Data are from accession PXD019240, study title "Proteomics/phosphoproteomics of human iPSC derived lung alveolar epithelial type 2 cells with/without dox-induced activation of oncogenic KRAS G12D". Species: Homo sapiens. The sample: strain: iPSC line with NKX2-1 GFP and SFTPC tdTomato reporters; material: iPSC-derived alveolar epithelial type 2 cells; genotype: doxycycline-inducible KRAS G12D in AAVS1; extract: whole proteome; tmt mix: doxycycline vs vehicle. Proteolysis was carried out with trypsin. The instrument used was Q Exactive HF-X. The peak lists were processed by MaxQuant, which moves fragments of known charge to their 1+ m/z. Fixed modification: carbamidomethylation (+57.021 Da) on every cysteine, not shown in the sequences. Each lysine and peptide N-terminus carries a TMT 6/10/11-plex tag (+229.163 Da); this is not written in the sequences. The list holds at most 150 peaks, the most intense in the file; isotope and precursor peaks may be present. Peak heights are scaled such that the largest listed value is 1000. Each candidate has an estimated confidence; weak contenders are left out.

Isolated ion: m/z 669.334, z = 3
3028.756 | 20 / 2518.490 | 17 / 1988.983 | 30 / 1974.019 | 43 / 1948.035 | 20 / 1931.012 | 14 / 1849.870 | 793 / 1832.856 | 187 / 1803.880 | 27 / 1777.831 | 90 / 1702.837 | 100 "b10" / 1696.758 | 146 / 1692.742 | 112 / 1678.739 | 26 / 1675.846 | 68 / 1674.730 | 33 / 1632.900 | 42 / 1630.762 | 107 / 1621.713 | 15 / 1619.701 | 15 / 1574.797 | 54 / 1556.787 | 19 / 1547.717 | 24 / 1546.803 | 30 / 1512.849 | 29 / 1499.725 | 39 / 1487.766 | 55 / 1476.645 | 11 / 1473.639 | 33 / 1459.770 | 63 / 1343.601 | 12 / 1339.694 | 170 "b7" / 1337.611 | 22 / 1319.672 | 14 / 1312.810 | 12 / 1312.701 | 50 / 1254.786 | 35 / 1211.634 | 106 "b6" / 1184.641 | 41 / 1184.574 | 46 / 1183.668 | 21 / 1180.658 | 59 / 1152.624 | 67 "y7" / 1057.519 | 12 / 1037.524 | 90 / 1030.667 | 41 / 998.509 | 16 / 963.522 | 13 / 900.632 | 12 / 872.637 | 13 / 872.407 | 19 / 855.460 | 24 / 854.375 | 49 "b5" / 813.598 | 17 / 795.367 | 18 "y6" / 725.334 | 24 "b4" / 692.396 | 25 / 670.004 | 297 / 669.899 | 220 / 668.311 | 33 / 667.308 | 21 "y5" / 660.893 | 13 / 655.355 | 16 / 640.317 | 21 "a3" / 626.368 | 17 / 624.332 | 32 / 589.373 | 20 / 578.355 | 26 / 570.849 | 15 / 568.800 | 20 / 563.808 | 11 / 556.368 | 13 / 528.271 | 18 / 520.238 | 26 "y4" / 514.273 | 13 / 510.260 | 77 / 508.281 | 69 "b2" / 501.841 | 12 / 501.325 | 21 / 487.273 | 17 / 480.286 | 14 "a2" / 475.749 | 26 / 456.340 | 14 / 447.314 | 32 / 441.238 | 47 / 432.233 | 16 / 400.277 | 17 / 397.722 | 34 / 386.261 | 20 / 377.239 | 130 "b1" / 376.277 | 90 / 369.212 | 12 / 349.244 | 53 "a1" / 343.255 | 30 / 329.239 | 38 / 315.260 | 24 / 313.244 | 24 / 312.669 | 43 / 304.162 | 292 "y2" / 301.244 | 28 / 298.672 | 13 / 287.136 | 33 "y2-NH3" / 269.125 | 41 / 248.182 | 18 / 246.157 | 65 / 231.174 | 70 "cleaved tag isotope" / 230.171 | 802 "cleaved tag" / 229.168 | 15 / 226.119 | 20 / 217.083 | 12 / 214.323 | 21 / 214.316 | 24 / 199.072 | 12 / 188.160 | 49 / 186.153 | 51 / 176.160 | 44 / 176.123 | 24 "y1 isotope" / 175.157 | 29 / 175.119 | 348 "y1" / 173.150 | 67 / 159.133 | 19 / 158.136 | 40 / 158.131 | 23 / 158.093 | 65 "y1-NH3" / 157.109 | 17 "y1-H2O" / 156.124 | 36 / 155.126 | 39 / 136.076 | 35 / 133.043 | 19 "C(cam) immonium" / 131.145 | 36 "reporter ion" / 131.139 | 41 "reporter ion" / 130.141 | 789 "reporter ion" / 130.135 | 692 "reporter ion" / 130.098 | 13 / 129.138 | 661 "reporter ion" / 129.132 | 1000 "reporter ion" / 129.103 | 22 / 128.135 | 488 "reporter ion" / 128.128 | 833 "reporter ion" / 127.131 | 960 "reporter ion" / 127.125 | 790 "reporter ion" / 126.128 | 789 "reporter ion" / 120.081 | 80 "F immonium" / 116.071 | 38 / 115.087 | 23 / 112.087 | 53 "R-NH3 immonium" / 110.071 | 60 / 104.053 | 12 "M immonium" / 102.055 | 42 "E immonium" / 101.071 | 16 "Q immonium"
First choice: FMCGEKQFSEER
Match confidence: 99%
Runners-up: none in contention
Modified residues: only the fixed ones; Elemental formula: C81[13C]8H138N20[15N]2O26S2; Theoretical neutral mass: 2004.9803 Da; Bond coverage: 9 of 11; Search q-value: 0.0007; Protein: Flap endonuclease 1 (FEN1, P39748); Protein positions: 309-320; Measured neutral mass: 2004.980 Da